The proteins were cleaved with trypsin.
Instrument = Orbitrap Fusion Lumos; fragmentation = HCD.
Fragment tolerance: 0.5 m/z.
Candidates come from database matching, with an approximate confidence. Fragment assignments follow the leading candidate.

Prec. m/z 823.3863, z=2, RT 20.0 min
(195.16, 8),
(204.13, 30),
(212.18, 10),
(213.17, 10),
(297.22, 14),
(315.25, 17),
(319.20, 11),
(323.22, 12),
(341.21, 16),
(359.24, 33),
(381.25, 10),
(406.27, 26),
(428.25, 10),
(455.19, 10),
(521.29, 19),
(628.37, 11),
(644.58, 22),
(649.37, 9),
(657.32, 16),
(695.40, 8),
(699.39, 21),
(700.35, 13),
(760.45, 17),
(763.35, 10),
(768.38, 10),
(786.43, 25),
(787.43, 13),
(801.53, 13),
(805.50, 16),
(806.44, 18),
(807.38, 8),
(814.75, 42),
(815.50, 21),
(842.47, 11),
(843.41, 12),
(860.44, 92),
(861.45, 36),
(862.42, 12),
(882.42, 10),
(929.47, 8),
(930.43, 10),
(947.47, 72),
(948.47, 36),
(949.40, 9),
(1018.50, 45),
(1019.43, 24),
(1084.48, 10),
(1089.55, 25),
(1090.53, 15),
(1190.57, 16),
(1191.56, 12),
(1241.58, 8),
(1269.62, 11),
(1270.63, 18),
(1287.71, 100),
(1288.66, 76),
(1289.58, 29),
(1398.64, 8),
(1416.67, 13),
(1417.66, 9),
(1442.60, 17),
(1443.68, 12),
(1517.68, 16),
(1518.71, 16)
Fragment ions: [(1287.71, "y13"), (860.44, "y8"), (1288.66, "y13 iso1"), (947.47, "y9"), (1018.50, "y10"), (814.75, "prec-H2O++"), (861.45, "y8 iso1"), (948.47, "y9 iso1"), (359.24, "b3"), (204.13, "y2"), (406.27, "y4"), (786.43, "b8"), (1089.55, "y11"), (1019.43, "y10 iso1"), (644.58, "y13++"), (699.39, "b7"), (521.29, "y5"), (1270.63, "y13-NH3"), (1442.60, "b14"), (1517.68, "y15"), (1190.57, "y12"), (1518.71, "y15 iso1"), (341.21, "b3-H2O"), (1090.53, "y11 iso1"), (1416.67, "y14"), (787.43, "b8 iso1"), (1443.68, "b14 iso1"), (1191.56, "y12 iso1"), (843.41, "y8-NH3"), (1269.62, "y13-H2O"), (628.37, "b6"), (319.20, "y3"), (213.17, "b2-NH3"), (212.18, "b2-H2O"), (428.25, "a4"), (768.38, "b8-H2O"), (930.43, "y9-NH3"), (763.35, "y7"), (1417.66, "y14 iso1"), (649.37, "y6"), (929.47, "y9-H2O"), (1398.64, "y14-H2O")]
Leading candidate: KTEPTAASPNQDSDGK
Conf.: almost certain
Monoisotopic mass: 1644.7591 Da | Backbone bonds with an ion: 14 of 15 | Observed mass: 1644.758 Da